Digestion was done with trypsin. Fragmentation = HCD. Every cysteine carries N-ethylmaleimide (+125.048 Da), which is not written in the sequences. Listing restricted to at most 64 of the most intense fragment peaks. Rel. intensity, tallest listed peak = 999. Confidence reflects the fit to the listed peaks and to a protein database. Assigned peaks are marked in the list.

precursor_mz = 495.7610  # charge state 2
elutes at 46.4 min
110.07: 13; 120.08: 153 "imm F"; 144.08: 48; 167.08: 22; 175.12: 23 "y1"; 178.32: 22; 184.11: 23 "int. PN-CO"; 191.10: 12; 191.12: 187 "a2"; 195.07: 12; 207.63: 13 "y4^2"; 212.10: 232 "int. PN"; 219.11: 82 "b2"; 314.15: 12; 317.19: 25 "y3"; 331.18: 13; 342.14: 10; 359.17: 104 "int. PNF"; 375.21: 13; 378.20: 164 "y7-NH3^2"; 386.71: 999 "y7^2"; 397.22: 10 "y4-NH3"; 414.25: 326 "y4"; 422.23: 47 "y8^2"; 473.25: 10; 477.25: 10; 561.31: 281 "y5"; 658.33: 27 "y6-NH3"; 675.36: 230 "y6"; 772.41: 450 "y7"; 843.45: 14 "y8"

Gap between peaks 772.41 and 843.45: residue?
The gap amounts to 71.04; the matching residue is alanine (A) at residue mass 71.04.

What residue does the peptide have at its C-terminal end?
That is arginine (R).

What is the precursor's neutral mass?
989.507 Da, which is the difference m/z − 1.00728 multiplied by 2.

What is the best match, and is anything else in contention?
FAPNFPAAR
Probability correct: 0.99

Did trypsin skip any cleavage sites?
No missed cleavages.

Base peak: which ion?
That's y7^2 at m/z 386.71, in other words the last 7 residues (PNFPAAR), charge 2+.